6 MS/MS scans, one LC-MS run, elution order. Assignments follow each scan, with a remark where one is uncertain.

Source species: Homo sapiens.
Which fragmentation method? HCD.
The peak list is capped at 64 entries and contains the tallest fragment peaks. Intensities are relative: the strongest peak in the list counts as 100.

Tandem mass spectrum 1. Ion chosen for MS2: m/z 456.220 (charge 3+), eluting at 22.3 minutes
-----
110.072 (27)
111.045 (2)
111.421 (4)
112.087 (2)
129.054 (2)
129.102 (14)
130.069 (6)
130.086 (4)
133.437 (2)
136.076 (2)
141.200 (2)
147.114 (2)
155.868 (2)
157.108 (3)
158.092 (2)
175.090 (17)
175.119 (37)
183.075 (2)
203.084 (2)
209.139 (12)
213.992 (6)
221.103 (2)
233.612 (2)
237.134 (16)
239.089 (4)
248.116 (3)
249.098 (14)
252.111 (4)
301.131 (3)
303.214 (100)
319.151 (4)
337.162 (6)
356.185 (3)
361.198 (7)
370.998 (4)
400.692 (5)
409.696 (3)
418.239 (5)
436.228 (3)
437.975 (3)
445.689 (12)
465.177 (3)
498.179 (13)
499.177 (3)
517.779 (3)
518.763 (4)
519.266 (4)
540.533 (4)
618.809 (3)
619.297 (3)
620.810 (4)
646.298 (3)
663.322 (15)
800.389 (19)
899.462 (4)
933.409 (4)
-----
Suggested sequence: MAQHVHNMDKR
Match confidence: very high
Lower-ranked matches: none
Elemental formula: C55H91N21O16S2; Matched intensity: 69%
Fragment matches:
ion	m/z
immonium H	110.072
immonium R-NH3	112.087
y1-H2O+	157.108
y1-NH3+	158.092
a2+	175.090
y1+	175.119
b2+	203.084
int. HV-CO	209.139
int. HV	237.134
int. HN	252.111
y2+	303.214
int. AQH	337.162
y6++	400.692
b7++	409.696
y3+	418.239
int. AQHV	436.228
int. HNMD	498.179
y8++	518.763
y8++ M+1	519.266
y5-NH3+	646.298
y5+	663.322
y6+	800.389
y7+	899.462

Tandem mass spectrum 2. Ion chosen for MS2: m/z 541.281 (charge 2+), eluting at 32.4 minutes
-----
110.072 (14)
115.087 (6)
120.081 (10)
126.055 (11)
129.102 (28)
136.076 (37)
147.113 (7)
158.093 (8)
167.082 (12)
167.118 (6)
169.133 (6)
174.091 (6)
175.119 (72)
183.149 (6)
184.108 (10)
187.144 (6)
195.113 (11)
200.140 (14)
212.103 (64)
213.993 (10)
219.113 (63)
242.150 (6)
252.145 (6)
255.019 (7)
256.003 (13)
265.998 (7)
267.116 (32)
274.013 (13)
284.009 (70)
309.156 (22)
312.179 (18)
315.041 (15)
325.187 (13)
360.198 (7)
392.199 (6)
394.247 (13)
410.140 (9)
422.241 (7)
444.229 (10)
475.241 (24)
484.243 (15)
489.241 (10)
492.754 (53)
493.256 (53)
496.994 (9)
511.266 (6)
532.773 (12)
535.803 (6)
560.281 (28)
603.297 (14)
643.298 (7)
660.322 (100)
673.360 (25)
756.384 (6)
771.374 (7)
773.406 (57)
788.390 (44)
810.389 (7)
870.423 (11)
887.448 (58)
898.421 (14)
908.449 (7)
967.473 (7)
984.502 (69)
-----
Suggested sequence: PPNLGQYHR
Match confidence: very high
Lower-ranked matches: none
Elemental formula: C48H72N16O13; Matched intensity: 60%
Fragment matches:
ion	m/z
immonium H	110.072
immonium Y	136.076
y1-NH3+	158.093
a2+	167.118
y1+	175.119
int. PN-CO	184.108
b2+	195.113
int. PN	212.103
b3+	309.156
y2+	312.179
int. PNL	325.187
a4+	394.247
b4+	422.241
y7++	444.229
y3+	475.241
y8-NH3++	484.243
y8++	492.754
y8++ M+1	493.256
p-NH3++	532.773
y4+	603.297
y5-NH3+	643.298
y5+	660.322
y6-NH3+	756.384
y6+	773.406
y7-NH3+	870.423
y7+	887.448
y8-NH3+	967.473
y8+	984.502

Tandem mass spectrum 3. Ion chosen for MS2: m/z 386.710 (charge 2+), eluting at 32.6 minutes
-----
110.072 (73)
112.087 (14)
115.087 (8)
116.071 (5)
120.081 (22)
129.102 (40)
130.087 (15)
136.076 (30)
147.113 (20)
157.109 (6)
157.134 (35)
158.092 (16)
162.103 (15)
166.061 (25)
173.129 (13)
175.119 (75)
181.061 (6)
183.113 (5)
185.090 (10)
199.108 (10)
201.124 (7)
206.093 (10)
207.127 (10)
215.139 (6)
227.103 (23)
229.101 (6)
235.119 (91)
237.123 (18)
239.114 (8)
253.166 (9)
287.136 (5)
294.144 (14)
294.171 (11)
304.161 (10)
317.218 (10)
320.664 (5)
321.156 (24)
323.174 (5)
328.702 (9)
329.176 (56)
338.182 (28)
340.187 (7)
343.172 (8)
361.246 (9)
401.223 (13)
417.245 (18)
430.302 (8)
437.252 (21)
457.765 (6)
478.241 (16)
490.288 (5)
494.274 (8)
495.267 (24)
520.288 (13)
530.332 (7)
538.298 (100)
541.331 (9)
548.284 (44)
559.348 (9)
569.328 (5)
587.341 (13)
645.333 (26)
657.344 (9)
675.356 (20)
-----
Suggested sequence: PHTVYR
Match confidence: very high
Lower-ranked matches: none
Elemental formula: C35H53N11O9; Matched intensity: 51%
Fragment matches:
ion	m/z
immonium H	110.072
immonium R-NH3	112.087
immonium Y	136.076
y1-H2O+	157.109
y1-NH3+	158.092
int. TV-CO	173.129
y1+	175.119
int. TV-H2O	183.113
int. TV	201.124
a2+	207.127
b2+	235.119
int. HT	239.114
y2-NH3+	321.156
y5-H2O++	329.176
y2+	338.182
y3+	437.252
y4-H2O+	520.288
y4+	538.298
y5-H2O+	657.344
y5+	675.356

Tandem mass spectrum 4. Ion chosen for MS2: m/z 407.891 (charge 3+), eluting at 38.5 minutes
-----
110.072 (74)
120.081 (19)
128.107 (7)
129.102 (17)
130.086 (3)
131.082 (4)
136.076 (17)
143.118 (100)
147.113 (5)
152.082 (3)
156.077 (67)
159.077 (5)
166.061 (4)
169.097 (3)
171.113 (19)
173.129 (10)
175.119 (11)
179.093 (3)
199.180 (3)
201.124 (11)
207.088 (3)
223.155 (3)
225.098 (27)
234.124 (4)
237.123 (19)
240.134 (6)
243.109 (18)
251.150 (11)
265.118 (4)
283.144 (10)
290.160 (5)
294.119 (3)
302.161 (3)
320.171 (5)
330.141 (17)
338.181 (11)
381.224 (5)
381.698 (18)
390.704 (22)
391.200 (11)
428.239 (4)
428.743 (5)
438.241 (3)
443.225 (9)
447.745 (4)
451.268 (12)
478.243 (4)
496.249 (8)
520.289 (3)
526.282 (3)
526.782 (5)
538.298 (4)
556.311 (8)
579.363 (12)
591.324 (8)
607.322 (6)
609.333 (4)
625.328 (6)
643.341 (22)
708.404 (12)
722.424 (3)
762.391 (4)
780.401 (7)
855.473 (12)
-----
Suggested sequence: AVSAIHSLLSSH
Match confidence: very high
Lower-ranked matches: none
Elemental formula: C53H88N16O17; Matched intensity: 67%
Fragment matches:
ion	m/z
immonium H	110.072
int. SA-CO	131.082
a2+	143.118
y1+	156.077
int. SA	159.077
b2+	171.113
int. SL-CO	173.129
int. SL	201.124
int. IH-CO	223.155
y2-H2O+	225.098
b3-H2O+	240.134
y2+	243.109
int. IH	251.150
int. IHS-H2O	320.171
y3+	330.141
int. IHS	338.181
y7-H2O++	381.698
y7++	390.704
y8-H2O++	438.241
y4+	443.225
int. IHSL	451.268
y10++	526.282
y5-H2O+	538.298
y5+	556.311
y6-H2O+	625.328
y6+	643.341
y7-H2O+	762.391
y7+	780.401

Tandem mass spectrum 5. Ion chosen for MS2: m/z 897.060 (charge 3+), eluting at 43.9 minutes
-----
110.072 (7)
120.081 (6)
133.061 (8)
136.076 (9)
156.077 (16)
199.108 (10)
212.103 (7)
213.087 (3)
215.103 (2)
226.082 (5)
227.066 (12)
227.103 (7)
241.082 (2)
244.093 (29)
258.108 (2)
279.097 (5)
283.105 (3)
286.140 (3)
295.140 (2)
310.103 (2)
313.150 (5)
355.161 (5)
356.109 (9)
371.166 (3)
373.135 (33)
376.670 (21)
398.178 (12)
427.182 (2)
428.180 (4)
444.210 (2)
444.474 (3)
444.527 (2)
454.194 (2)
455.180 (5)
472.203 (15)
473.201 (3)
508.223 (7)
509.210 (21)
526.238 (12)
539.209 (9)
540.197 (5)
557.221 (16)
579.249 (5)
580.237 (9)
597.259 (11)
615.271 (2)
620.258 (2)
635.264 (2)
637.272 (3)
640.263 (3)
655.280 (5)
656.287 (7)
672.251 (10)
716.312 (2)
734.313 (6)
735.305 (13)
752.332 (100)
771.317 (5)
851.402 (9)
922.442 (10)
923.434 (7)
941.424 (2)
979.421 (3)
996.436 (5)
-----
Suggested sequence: DQEVYDFVDPNTEDVAVPEQGNAH at M+1
Match confidence: moderate
Lower-ranked matches: DQEVYDFVDPN(deam)TEDVAVPEQGNAH [very low]
Deamidation and a 13C precursor both add about 1 Da.
Fragment matches (best match):
ion	m/z
immonium H	110.072
immonium F	120.081
immonium Y	136.076
y1+	156.077
int. PE-CO	199.108
int. PN	212.103
int. DP	213.087
int. VD	215.103
b2-H2O+	226.082
b2-NH3+	227.066
int. PE	227.103
b2+	244.093
int. QE	258.108
int. YD	279.097
int. DVA	286.140
int. PNT-H2O	295.140
int. PNT	313.150
int. PEQ	355.161
b3-NH3+	356.109
int. QGNA	371.166
b3+	373.135
y7++	376.670
y4+	398.178
int. DPNT	428.180
a4+	444.210
b4-H2O+	454.194
b4-NH3+	455.180
b4+	472.203
y5-NH3+	509.210
y5+	526.238
int. PNTED	557.221
int. PEQGNA	597.259
b5+	635.264
y6-H2O+	637.272
y6+	655.280
int. PNTEDV	656.287
y7-NH3+	735.305
y7+	752.332
y8+	851.402
y9+	922.442
b8+	996.436

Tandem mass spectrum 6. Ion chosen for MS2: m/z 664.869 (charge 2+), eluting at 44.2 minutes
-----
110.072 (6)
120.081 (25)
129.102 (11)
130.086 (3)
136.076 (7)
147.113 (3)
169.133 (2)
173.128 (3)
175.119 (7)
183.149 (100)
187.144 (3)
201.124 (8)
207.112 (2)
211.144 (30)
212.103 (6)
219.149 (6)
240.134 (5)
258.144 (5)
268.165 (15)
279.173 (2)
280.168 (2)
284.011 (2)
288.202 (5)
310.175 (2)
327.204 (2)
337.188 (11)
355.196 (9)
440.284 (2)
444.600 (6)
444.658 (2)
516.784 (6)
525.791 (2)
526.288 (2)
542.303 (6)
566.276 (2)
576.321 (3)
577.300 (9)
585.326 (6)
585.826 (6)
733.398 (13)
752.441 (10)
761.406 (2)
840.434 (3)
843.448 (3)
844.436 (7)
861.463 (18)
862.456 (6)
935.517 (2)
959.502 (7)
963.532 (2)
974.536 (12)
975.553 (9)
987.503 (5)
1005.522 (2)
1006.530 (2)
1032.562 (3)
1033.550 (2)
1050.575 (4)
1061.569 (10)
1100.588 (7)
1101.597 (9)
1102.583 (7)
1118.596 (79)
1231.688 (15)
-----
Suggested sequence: PLGSIQRPNSFL
Match confidence: very high
Lower-ranked matches: none
Elemental formula: C60H97N17O17; Matched intensity: 76%
Fragment matches:
ion	m/z
immonium F	120.081
int. SI-CO	173.128
a2+	183.149
int. SI	201.124
b2+	211.144
int. PN	212.103
int. LGS-H2O	240.134
int. LGS	258.144
b3+	268.165
y2+	279.173
a4+	327.204
b4-H2O+	337.188
b4+	355.196
b10-H2O++	516.784
b10++	525.791
b10++ M+1	526.288
y5+	577.300
y6+	733.398
b7+	752.441
y7-H2O+	843.448
y7-NH3+	844.436
y7+	861.463
b9+	963.532
y8+	974.536
b10-H2O+	1032.562
b10-NH3+	1033.550
b10+	1050.575
y9+	1061.569
y10-H2O+	1100.588
y10-H2O+ M+1	1101.597
y10+	1118.596
y11+	1231.688